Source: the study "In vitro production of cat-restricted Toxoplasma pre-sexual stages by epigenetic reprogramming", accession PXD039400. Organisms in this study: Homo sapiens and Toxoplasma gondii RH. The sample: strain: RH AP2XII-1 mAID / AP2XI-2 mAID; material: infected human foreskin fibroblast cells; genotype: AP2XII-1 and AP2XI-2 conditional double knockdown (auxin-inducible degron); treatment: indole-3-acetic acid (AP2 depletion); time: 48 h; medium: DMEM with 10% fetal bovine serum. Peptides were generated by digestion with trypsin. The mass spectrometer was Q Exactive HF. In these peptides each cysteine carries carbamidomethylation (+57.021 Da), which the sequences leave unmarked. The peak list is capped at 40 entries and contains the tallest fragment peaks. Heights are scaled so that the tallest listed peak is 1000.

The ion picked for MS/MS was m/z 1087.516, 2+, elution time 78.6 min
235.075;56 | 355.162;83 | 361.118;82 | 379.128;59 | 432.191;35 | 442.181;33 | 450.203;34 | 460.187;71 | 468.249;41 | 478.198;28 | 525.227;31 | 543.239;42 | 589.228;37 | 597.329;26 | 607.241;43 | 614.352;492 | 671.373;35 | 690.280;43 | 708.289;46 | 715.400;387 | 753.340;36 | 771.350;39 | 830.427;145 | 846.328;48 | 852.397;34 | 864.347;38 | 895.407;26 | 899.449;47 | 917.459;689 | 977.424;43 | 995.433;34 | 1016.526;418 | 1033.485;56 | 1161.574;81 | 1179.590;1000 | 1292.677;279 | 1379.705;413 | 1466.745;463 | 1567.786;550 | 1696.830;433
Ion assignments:
614.352 → y(5)
715.400 → y(6) +T
830.427 → y(7) +D
917.459 → y(8) +S
1016.526 → y(9) +V
1179.590 → y(10) +Y
1292.677 → y(11) +I
1379.705 → y(12) +S
1466.745 → y(13) +S
1567.786 → y(14) +T
1696.830 → y(15) +E
235.075 → b(2) +M[Oxidation]S
379.128 → b(4) +GS
478.198 → b(5) +V
607.241 → b(6) +E
708.289 → b(7) +T
995.433 → b(10) +SSI
597.329 → y(5)-17
899.449 → y(8)-18
1161.574 → y(10)-18
361.118 → b(4)-18
460.187 → b(5)-18
543.239 → b(6)-64
589.228 → b(6)-18
690.280 → b(7)-18
864.347 → b(9)-18
977.424 → b(10)-18
450.203 → a(5)
355.162 → int(PEQ)
468.249 → int(PEQI)
Call: M[Oxidation]SGSVETSSIYVSDTPEQIK
Assignment confidence: very strong
Modified residues: oxidation on M1
Formula: C91H148N22O37S
Monoisotopic mass: 2173.0096 Da
Matched intensity: 94%
Order not fixed by the main ion series: M1-S2, G3-S4, P16-K20